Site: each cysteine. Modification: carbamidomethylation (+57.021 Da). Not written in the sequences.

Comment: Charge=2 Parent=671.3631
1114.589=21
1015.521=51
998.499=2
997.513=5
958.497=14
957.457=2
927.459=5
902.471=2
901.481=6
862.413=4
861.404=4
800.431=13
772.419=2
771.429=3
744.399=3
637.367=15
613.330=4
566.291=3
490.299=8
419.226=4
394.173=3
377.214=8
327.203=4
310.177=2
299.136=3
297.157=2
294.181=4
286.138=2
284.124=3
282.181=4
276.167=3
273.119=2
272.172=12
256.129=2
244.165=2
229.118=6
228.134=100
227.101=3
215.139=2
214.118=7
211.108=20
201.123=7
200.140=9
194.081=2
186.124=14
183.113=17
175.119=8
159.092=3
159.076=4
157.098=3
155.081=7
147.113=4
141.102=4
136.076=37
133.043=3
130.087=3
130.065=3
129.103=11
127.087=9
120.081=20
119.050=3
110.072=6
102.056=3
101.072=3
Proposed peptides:
  LNVGGTYFLTTR (prob. 0.99)
Modified residues: none
Monoisotopic mass: 1340.7089 Da
Bonds covered: 10 of 11
Measured neutral mass: 1340.712 Da
Stretches of unproven order: L1-N2
Peak assignments: 120.08 imm F | 129.10 int(VG-CO) | 136.08 imm Y | 157.10 int(VG) | 159.08 int(GT) | 175.12 y1 | 186.12 int(NV-CO) | 200.14 a2 | 211.11 b2-NH3 | 214.12 int(NV) | 215.14 int(LT) | 228.13 b2 | 276.17 y2 | 310.18 b3-NH3 | 327.20 b3 | 377.21 y3 | 490.30 y4 | 637.37 y5 | 800.43 y6 | 901.48 y7 | 958.50 y8 | 997.51 y9-H2O | 998.50 y9-NH3 | 1015.52 y9 | 1114.59 y10

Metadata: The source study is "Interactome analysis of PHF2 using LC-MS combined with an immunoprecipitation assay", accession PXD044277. The sample was taken from Homo sapiens. HepG2 cells transfected with Flag/SBP-PHF2; anti-Flag or streptavidin affinity pull-down; SDS-PAGE, in-gel reduction, alkylation and trypsin digestion; nanoLC (Easy nLC-1000) Q Exactive, data-dependent top-20 MS/MS, 70 min gradient. Experimental condition: strain: HepG2; material: cells; genotype: overexpression of Flag/SBP-tagged PHF2; extract: anti-Flag affinity pull-down; treatment: bait: Flag/SBP-PHF2. The proteins were cleaved with trypsin. Instrument = Q Exactive; fragmentation = HCD.